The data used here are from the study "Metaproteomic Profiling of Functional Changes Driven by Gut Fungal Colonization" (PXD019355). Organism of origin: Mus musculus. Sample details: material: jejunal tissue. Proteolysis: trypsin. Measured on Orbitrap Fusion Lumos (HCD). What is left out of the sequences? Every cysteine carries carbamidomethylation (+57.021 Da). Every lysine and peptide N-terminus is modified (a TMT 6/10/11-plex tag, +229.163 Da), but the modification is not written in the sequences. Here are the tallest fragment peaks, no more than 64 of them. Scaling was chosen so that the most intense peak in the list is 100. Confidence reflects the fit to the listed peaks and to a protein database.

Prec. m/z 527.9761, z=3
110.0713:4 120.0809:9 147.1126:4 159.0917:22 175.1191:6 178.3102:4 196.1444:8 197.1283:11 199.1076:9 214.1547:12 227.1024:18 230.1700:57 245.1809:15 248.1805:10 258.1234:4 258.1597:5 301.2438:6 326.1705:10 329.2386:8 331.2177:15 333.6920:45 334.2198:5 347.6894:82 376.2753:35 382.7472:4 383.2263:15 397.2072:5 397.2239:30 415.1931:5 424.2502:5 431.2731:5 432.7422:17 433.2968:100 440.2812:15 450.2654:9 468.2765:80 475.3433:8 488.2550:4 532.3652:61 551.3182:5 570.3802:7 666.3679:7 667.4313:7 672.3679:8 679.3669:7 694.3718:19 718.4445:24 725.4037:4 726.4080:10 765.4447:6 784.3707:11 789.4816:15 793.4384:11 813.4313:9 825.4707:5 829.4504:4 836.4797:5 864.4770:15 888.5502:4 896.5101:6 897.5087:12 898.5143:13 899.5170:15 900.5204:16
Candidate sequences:
  THPEVAWVGK (prob. 0.99)
Explained intensity: 66%
From protein: Dihydrolipoyl dehydrogenase, mitochondrial (Dld, O08749)
Measured neutral mass: 1580.906 Da
Cleavage: one end was not made by the enzyme
Order not shown by the fragments: P3-E4
Fragment assignments:
- immonium H, 110.0713
- immonium W, 159.0917
- int(PE-CO), 199.1076
- int(PE), 227.1024
- tag ion, 230.1700
- int(AW), 258.1234
- int(PEV), 326.1705
- b(1), 331.2177
- b(4) 2+, 347.6894
- y(1), 376.2753
- int(PEVA), 397.2072
- b(5) 2+, 397.2239
- b(6) 2+, 432.7422
- y(2), 433.2968
- a(2), 440.2812
- b(2)-H2O, 450.2654
- b(2), 468.2765
- y(3), 532.3652
- b(4), 694.3718
- y(4), 718.4445
- a(5), 765.4447
- y(5), 789.4816
- b(5), 793.4384
- a(6), 836.4797
- b(6), 864.4770
- y(6), 888.5502